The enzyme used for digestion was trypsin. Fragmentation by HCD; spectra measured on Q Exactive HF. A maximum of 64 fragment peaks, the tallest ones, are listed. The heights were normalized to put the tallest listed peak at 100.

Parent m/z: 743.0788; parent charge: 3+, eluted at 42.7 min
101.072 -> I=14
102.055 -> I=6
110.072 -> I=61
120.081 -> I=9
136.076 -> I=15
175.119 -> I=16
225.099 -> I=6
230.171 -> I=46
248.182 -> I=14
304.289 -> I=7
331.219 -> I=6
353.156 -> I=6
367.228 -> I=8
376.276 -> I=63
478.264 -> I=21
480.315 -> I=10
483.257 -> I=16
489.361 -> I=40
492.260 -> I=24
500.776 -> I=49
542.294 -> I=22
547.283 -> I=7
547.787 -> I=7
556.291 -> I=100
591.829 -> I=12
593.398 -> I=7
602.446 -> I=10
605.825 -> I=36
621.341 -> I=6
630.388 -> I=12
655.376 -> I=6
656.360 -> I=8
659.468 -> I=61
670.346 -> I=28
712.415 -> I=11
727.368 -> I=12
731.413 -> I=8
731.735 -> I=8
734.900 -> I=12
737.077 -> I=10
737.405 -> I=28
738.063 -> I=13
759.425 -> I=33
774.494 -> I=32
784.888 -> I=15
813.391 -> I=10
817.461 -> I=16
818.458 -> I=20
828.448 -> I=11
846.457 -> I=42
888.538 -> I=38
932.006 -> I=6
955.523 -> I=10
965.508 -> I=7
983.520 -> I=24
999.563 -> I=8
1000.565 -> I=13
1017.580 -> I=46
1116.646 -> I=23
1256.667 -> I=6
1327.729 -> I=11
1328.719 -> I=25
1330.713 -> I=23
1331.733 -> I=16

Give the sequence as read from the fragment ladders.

Precursor: m/z 743.0788; charge: 3+; neutral mass: 2226.215 Da.

y series, C-terminal residue first, counted from water plus a proton (19.018):
y1 376.276: +357.258 = K(+229.16)
y2 489.361: +113.085 = L/I
y3 602.446: +113.085 = L/I
y4 659.468: +57.022 = G
y5 774.494: +115.026 = perhaps D
y6 888.538: +114.044 = N
y7 1017.580: +129.042 = E
y8 1116.646: +99.066 = V
The whole peptide (MH+) lies 1110.58 above the last y ion, matching a gap that this step does not resolve

From the N-terminus, the b series, with one proton (1.007) as its origin:
b1 331.219: +330.212 = T with the terminal +229.16
b3 630.388: +299.169 = a gap that fits L/I + W (order open)
b4 759.425: +129.037 = E
b5 846.457: +87.032 = S
b6 983.520: +137.063 = H

b 983.520 plus y 1116.646 differs from the neutral mass plus two protons by 128.06 = Q

These singly charged ions give only part of the sequence: [+229.1629]-T<299.169>ESHQVEN<115.026>GLLK[+229.1629]. Mass does not tell L from I, so L stands for either.

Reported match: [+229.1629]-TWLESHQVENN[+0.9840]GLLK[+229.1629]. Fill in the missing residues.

WL accounts for the 299.169 gap (calc. 299.163).
N[+0.9840] accounts for the 115.026 gap (calc. 115.027).
Its calculated mass is 2226.205 Da, and the precursor gives 2226.215.

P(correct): 99%
Identified fragments: immonium Q 101.072 | immonium E 102.055 | immonium H 110.072 | internal SH 225.099 | whole tag 230.171 | b1 331.219 | internal SHQ 353.156 | y1 376.276 | b6-H2O²⁺ 483.257 | y2 489.361 | b6²⁺ 492.260 | y7-NH3²⁺ 500.776 | b7-H2O²⁺ 547.283 | b7-H2O²⁺ 13C 547.787 | b7²⁺ 556.291 | y3 602.446 | b8²⁺ 605.825 | b3 630.388 | y4 659.468 | b9²⁺ 670.346 | b10²⁺ 727.368 | y11²⁺ 734.900 | p-H2O³⁺ 737.077 | p-NH3³⁺ 737.405 | b4 759.425 | y5 774.494 | b11²⁺ 784.888 | b12²⁺ 813.391 | a5 818.458 | b5-H2O 828.448 | b5 846.457 | y6 888.538 | a6 955.523 | b6-H2O 965.508 | b6 983.520 | y7-H2O 999.563 | y7 1017.580 | y8 1116.646